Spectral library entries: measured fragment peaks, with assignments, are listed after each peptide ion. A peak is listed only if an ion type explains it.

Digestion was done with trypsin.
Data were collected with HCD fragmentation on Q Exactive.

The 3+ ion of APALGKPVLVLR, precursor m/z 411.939
mz 86.097 intens 999 = imm L/I
mz 141.101 intens 287 = a2
mz 169.096 intens 279 = b2
mz 175.118 intens 203 = y1
mz 282.179 intens 75 = int. PAL
mz 348.741 intens 94 = y6++
mz 387.268 intens 90 = y3
mz 388.259 intens 462 = y11+++
mz 497.840 intens 110 = y9++
mz 500.351 intens 172 = y4
mz 533.358 intens 254 = y10++
mz 696.472 intens 464 = y6
Confidence: firm

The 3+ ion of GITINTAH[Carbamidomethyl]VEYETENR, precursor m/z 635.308
mz 143.117 intens 692 = a2
mz 171.112 intens 244 = b2
mz 175.118 intens 75 = y1
mz 187.143 intens 423 = int. IT-CO
mz 215.138 intens 82 = int. IT
mz 254.149 intens 141 = b3-H2O
mz 272.159 intens 170 = b3
mz 289.160 intens 117 = y2
mz 481.211 intens 48 = int. NTAH[Carbamidomethyl]
mz 519.250 intens 91 = y4
mz 617.272 intens 208 = y9++
mz 629.304 intens 83 = p-H2O+++
mz 648.291 intens 60 = y5
mz 652.793 intens 142 = y10++
mz 703.316 intens 207 = y11++
mz 751.331 intens 130 = y12-H2O++
mz 751.827 intens 243 = y12-NH3++
mz 760.338 intens 999 = y12++
mz 811.350 intens 143 = y6
mz 816.879 intens 415 = y13++
mz 858.399 intens 57 = y14-H2O++
mz 858.895 intens 109 = y14-NH3++
mz 867.403 intens 987 = y14++
mz 940.391 intens 182 = y7
mz 1039.463 intens 165 = y8
mz 1233.542 intens 106 = y9
Confidence: good